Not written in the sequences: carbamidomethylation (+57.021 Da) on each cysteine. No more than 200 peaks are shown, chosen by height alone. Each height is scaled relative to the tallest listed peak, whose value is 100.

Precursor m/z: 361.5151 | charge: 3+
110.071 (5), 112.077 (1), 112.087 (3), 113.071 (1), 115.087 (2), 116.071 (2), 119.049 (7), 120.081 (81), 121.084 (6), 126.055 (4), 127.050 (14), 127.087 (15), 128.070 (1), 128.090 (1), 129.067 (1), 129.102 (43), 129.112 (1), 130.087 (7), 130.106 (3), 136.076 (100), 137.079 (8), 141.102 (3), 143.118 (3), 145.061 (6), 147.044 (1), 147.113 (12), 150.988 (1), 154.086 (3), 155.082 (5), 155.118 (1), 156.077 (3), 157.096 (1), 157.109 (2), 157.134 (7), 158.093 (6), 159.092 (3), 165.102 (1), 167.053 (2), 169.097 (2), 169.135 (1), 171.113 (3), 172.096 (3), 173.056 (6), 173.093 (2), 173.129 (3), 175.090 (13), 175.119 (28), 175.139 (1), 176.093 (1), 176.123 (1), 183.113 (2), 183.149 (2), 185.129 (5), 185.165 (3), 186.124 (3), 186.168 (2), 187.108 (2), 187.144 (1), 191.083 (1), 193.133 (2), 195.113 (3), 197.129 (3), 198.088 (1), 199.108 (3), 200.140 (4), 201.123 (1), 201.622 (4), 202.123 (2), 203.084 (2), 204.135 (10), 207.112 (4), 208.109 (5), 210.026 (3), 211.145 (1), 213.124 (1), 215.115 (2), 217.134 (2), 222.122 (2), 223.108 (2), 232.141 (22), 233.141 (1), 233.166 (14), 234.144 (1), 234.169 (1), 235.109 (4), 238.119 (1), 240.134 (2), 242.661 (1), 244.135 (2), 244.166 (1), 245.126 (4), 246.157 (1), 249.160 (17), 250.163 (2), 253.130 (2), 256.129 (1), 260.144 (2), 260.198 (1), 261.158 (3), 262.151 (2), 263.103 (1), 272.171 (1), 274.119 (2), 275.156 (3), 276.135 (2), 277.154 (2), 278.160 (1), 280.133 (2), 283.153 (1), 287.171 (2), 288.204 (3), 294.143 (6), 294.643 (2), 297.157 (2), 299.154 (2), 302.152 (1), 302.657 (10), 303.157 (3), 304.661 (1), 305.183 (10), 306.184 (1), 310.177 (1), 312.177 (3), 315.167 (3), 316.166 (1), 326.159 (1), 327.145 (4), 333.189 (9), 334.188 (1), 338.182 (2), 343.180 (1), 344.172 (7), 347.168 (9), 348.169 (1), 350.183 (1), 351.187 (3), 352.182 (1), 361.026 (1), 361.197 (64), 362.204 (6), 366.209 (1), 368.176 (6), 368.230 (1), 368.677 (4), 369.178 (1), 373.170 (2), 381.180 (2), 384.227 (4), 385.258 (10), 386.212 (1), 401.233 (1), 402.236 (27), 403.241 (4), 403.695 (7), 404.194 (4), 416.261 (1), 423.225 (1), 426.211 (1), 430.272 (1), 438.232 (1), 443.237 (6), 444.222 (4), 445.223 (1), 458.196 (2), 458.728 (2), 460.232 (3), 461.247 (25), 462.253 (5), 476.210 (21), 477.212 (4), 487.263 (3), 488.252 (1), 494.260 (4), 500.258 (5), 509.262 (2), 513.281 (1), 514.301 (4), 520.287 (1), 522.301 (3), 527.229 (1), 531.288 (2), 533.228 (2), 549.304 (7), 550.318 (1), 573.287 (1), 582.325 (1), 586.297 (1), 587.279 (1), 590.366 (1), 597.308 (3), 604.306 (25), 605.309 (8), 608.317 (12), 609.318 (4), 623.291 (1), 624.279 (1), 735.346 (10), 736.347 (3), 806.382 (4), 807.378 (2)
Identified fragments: 112.087 immonium R-NH3, 129.112 immonium R, 136.076 immonium Y, 137.079 immonium Y 13C, 157.109 y1-H2O, 158.093 y1-NH3, 175.119 y1, 176.123 y1 13C, 215.115 y2-NH3, 232.141 y2, 249.160 a2, 250.163 a2 13C, 277.154 b2, 278.160 b2 13C, 294.143 y5-NH3^2+, 294.643 y5-NH3^2+ 13C, 302.657 y5^2+, 303.157 y5^2+ 13C, 316.166 internal-LAM, 347.168 y3, 348.169 y3 13C, 368.176 y6^2+, 368.677 y6^2+ 13C, 369.178 y6^2+ 13C2, 373.170 internal-KED, 403.695 y7^2+, 404.194 y7^2+ 13C, 458.196 y4-H2O, 476.210 y4, 477.212 y4 13C, 586.297 y5-H2O, 587.279 y5-NH3, 604.306 y5, 605.309 y5 13C, 735.346 y6, 736.347 y6 13C, 806.382 y7
Rank 1: YLAMKEDGR (firm)
Modifications: none
Chemical formula: C46H75N13O15S
Calculated monoisotopic mass: 1081.5226 Da
Mass error: +0.8 ppm
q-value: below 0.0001
Organism: Homo sapiens
Residues the ladder does not order: Y1-L2

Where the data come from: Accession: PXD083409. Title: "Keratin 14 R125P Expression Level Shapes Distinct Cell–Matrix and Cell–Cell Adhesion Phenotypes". Organism of origin: Homo sapiens. Experimental condition: material: integrin adhesion complexes from keratinocytes; time: 72 h culture; extract: DTBP-crosslinked integrin adhesion complex isolation, in-gel trypsin digestion. Proteolysis: trypsin. Source instrument: Q Exactive HF.